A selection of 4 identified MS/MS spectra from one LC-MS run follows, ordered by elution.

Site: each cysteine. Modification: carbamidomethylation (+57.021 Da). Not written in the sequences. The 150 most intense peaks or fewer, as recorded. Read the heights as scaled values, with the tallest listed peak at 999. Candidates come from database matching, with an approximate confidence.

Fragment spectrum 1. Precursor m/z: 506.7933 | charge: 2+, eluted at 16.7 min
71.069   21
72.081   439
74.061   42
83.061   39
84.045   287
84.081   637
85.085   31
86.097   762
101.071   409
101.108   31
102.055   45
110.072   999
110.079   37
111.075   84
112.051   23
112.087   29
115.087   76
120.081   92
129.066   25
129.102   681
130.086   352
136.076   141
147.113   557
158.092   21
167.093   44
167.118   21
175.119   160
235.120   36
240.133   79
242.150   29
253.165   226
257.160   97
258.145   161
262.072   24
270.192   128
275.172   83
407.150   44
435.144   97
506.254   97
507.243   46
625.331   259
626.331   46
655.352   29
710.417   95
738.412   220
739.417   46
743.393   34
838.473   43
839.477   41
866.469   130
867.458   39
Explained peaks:
  147.113 y1
  275.172 y2
  743.393 y6
  270.192 b2
  625.331 b5
  738.412 b6
  866.469 b7
  129.102 y1-H2O
  130.086 y1-NH3
  257.160 y2-H2O
  258.145 y2-NH3
  253.165 b2-NH3
  240.133 b4-NH3^2
  710.417 a6
  838.473 a7
  84.045 imm(E-H2O)
  84.081 imm(K-NH3)
  86.097 imm(L/I)
  101.071 imm(Q)
  101.108 imm(K)
  102.055 imm(E)
  112.087 imm(R-NH3)
  85.085 imm(K-NH3)+i
  626.331 b5+i
  739.417 b6+i
  839.477 a7+i
Match: LRPEELQK, 99%
Modifications: none | Chemical formula: C44H77N13O14

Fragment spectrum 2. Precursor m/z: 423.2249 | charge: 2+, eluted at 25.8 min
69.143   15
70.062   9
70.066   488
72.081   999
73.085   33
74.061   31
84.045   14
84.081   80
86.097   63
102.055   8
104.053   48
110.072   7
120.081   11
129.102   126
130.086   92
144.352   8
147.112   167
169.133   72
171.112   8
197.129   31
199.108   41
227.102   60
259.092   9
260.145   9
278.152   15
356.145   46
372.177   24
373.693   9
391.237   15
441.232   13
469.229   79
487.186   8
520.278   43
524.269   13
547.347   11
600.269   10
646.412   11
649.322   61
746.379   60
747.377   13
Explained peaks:
  147.112 y1
  278.152 y2
  391.237 y3
  520.278 y4
  649.322 y5
  746.379 y6
  373.693 y6^2
  197.129 b2
  129.102 y1-H2O
  130.086 y1-NH3
  260.145 y2-H2O
  169.133 a2
  199.108 int PE-CO
  227.102 int PE
  259.092 int EE
  356.145 int PEE
  372.177 int EEL
  469.229 int PEEL
  600.269 int PEELM
  70.066 imm(P)
  72.081 imm(V)
  84.045 imm(E-H2O)
  84.081 imm(K-NH3)
  86.097 imm(L/I)
  102.055 imm(E)
  104.053 imm(M)
  73.085 imm(V)+i
  747.377 y6+i
Match: VPEELMK, 99%
Modifications: none | Chemical formula: C37H64N8O12S

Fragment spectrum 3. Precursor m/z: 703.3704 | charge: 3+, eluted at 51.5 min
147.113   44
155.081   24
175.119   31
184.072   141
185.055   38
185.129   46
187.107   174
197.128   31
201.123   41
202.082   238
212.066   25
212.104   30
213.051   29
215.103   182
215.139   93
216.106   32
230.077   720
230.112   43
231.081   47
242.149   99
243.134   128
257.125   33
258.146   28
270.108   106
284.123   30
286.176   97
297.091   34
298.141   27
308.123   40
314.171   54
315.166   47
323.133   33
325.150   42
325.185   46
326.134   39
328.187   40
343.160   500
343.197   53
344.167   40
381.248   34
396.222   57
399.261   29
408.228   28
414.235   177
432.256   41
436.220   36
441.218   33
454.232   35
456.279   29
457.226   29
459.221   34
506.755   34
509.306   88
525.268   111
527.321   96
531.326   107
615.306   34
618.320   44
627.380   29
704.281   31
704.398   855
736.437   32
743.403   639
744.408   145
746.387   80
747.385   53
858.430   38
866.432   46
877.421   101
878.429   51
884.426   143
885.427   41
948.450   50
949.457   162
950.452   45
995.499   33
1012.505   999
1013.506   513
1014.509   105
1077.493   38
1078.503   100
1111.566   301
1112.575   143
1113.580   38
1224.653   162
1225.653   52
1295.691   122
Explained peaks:
  147.113 y1
  531.326 y4
  743.403 y6
  858.430 y7
  1012.505 y9
  506.755 y9^2
  1111.566 y10
  1224.653 y11
  1295.691 y12
  230.077 b2
  343.160 b3
  258.146 y2-H2O
  212.066 b2-H2O
  213.051 b2-NH3
  325.150 b3-H2O
  326.134 b3-NH3
  866.432 b9-H2O
  202.082 a2
  315.166 a3
  155.081 int PG
  185.129 int LA
  197.128 int VP
  212.104 int GAT-H2O
  215.139 int TL
  230.112 int GAT
  242.149 int LQ
  257.125 int QGA
  270.108 int PGD
  286.176 int ATL
  343.197 int GATL
  381.248 int AIVP
  399.261 int TLAI
  231.081 b2+i
  344.167 b3+i
  744.408 y6+i
  1013.506 y9+i
  1014.509 y9+2i
  1112.575 y10+i
  1113.580 y10+2i
  1225.653 y11+i
Match: NDLQGATLAIVPGDPDRVEK, 99%
Modifications: none | Chemical formula: C90H150N26O32
Apparently also in the isolation window: DVLEAMQADSGIR, charge 2, m/z 702.84; its peaks: y1 175.119, b2 215.103, b3 328.187, y4 432.256, b4 457.226, y6 618.320, y8 877.421, y9 948.450, y10 1077.493

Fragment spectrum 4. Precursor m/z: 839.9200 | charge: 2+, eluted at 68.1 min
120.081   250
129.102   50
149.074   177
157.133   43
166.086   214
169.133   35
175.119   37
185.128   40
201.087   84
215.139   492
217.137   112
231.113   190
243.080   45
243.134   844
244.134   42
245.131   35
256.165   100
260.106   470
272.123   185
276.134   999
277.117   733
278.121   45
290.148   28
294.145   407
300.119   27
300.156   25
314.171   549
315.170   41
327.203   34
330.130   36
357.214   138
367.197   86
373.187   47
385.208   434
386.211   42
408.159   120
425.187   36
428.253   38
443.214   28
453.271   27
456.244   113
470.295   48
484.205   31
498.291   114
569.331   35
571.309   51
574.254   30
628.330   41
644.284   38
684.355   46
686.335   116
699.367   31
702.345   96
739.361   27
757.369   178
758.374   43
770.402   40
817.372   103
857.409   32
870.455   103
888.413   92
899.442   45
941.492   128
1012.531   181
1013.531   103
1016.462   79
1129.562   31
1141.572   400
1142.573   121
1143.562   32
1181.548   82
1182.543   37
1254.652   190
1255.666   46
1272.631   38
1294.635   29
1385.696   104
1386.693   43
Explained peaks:
  166.086 y1
  294.145 y2
  425.187 y3
  1181.548 y10
  1294.635 y11
  243.134 b2
  314.171 b3
  385.208 b4
  498.291 b5
  569.331 b6
  684.355 b7
  941.492 b9
  1012.531 b10
  1141.572 b11
  1254.652 b12
  1385.696 b13
  276.134 y2-H2O
  277.117 y2-NH3
  408.159 y3-NH3
  367.197 b4-H2O
  215.139 a2
  357.214 a4
  470.295 a5
  157.133 int AL-CO
  185.128 int AL
  201.087 int EA
  217.137 int LM-CO
  245.131 int LM
  256.165 int AAL
  260.106 int MQ
  272.123 int EAA
  300.156 int LAD
  327.203 int AALA
  330.130 int EAE
  373.187 int LMQ
  428.253 int LADK
  443.214 int EAEL
  120.081 imm(F)
  244.134 b2+i
  278.121 y2-NH3+i
  386.211 b4+i
  1013.531 b10+i
  1142.573 b11+i
  1182.543 y10+i
  1255.666 b12+i
  1386.693 b13+i
Match: IEAALADKEAELMQF, 99%
Modifications: none | Chemical formula: C74H119N17O25S

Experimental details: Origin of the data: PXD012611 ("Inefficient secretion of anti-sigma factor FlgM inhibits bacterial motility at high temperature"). The material is from Escherichia coli. Sample conditions: run type: fraction series; material: cells; pool: peptides of all growth temperatures (37°C and 42°C); extract: high pH reversed-phase peptide fraction. The peptides result from digestion with trypsin. Instrument of acquisition: Q Exactive.